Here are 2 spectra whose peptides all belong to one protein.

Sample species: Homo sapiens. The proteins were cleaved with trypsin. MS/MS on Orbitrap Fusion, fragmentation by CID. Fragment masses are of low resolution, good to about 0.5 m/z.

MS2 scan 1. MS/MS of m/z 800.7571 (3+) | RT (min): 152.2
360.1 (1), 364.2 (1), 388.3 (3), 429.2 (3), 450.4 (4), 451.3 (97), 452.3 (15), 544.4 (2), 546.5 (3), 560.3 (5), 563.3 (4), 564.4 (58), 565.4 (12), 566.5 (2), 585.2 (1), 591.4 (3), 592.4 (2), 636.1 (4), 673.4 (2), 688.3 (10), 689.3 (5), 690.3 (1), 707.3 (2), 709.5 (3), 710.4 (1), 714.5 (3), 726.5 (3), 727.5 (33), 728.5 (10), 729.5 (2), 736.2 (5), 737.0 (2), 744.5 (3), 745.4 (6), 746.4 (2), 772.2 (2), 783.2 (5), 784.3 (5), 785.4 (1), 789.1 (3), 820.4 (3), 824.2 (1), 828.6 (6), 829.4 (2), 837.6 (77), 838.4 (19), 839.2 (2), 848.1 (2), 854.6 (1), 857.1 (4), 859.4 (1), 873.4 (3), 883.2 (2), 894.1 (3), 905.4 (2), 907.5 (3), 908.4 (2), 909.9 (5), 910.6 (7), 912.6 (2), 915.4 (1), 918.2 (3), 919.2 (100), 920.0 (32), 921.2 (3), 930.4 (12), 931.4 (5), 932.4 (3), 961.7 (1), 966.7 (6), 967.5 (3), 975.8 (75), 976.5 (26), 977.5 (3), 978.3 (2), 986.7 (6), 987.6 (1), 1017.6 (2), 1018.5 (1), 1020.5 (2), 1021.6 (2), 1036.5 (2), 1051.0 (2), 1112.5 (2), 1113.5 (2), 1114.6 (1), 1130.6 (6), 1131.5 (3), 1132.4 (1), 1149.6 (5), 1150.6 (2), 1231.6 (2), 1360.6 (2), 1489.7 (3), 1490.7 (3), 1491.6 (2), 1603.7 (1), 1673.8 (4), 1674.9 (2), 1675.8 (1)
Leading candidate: ADLEMQIESLTEELAYLK[TMTpro] [almost certain]
Annotated peaks:
451.3 → y1
564.4 → y2
727.5 → y3
857.1 → y12 2+
921.2 → y13 2+
986.7 → y14 2+
429.2 → b4
560.3 → b5
688.3 → b6
930.4 → b8
1130.6 → b10
1231.6 → b11
1360.6 → b12
1489.7 → b13
745.4 → b13 2+
1673.8 → b15
837.6 → b15 2+
919.2 → b16 2+
975.8 → b17 2+
546.5 → y2-H2O
709.5 → y3-H2O
452.3 → y1 isotope
565.4 → y2 isotope
689.3 → b6 isotope
710.4 → y3-H2O isotope
728.5 → y3 isotope
931.4 → b8 isotope
1131.5 → b10 isotope
1490.7 → b13 isotope
1674.9 → b15 isotope

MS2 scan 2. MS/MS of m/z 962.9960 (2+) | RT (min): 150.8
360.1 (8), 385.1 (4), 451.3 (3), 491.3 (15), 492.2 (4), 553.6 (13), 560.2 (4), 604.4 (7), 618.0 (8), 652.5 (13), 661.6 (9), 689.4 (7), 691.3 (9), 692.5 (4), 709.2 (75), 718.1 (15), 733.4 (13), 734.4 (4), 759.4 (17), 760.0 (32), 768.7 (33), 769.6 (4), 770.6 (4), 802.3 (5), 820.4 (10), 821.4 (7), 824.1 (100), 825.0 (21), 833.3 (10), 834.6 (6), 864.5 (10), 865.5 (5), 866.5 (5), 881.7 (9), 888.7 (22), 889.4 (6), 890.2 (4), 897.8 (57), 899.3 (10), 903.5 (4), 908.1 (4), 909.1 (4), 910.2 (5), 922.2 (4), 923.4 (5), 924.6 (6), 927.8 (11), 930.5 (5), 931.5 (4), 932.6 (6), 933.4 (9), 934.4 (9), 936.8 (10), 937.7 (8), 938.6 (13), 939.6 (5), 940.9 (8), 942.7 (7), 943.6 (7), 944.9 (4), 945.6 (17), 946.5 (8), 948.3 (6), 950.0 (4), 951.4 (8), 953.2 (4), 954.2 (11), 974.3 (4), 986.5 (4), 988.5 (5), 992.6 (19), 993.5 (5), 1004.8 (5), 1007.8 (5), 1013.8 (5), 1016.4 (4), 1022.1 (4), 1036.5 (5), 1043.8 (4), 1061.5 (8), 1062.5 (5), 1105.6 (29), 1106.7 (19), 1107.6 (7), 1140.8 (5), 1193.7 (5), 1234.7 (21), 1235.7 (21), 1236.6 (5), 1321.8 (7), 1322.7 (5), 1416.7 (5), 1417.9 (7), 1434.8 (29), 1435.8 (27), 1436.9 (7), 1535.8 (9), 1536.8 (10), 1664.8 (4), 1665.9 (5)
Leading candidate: [TMTpro]-ADLEMQIESLTEEL [almost certain]
Annotated peaks:
691.3 → y6
820.4 → y7
933.4 → y8
1061.5 → y9
733.4 → b4
864.5 → b5
992.6 → b6
1105.6 → b7
1234.7 → b8
1535.8 → b11
1664.8 → b12
802.3 → y7-H2O
491.3 → y4 or b2
1434.8 → y12 or b10
954.2 → precursor-H2O 2+
734.4 → b4 isotope
821.4 → y7 isotope
865.5 → b5 isotope
993.5 → b6 isotope
1062.5 → y9 isotope
1106.7 → b7 isotope
1536.8 → b11 isotope

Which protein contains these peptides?
Keratin, type I cytoskeletal 10 (KRT10, P13645).

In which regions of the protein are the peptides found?
ADLEMQIESLTEEL (267-280), ADLEMQIESLTEELAYLK (267-284).

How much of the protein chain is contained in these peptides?
Sequence coverage: 18/584 residues, 3%.